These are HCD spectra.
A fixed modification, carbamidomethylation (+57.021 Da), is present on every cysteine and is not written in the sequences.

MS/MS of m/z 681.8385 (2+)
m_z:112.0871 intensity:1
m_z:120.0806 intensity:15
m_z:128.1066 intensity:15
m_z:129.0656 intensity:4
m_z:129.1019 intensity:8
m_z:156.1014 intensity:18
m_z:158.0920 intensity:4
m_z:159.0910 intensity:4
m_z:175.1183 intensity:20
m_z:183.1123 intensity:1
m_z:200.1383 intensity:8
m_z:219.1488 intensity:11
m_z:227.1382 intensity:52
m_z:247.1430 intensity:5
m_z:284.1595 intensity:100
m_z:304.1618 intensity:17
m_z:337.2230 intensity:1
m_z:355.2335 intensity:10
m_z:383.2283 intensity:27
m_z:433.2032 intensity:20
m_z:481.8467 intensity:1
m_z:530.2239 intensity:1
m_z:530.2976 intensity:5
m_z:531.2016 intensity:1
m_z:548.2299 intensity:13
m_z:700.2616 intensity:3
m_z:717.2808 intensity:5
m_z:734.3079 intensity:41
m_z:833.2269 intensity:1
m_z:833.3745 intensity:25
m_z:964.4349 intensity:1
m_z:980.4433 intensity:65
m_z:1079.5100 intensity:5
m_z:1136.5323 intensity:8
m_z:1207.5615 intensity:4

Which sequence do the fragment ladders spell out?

Precursor m/z 681.8385 at 2+ works out to 1361.662 Da neutral mass.

The y ions, taken from the C-terminus, build up from water plus a proton (19.018):
y1 175.1183: +156.1005 = R
y2 304.1618: +129.0435 = E
y3 433.2032: +129.0414 = E
y4 548.2299: +115.0267 = D
y5 734.3079: +186.0780 = W
y6 833.3745: +99.0666 = V
y7 980.4433: +147.0688 = F
y8 1079.5100: +99.0667 = V
y9 1136.5323: +57.0223 = G
y10 1207.5615: +71.0292 = A
What is left from the last y ion to MH+: 155.11 = L/I with the terminal +42.01

b series read N-terminus first; origin at a proton (1.007):
b1 156.1014: +155.0941 = L/I with the terminal +42.01
b2 227.1382: +71.0368 = A
b3 284.1595: +57.0213 = G
b4 383.2283: +99.0688 = V
b5 530.2976: +147.0693 = F

The match is the peptide [Acetyl]-LAGVFVWDEER. Its calculated mass is 1361.662 Da. The mass differences alone cannot distinguish L from I.

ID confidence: very high
Peak assignments: 112.09 immonium R-NH3, 120.08 immonium F, 128.11 a1, 129.07 AG internal, 156.10 b1, 158.09 y1-NH3, 159.09 immonium W, 175.12 y1, 219.15 VF-CO internal, 227.14 b2, 247.14 VF internal, 284.16 b3, 304.16 y2, 355.23 a4, 383.23 b4, 433.20 y3, 530.22 y4-H2O, 530.30 b5, 531.20 y4-NH3, 548.23 y4, 717.28 y5-NH3, 734.31 y5, 833.37 y6, 980.44 y7, 1079.51 y8, 1136.53 y9, 1207.56 y10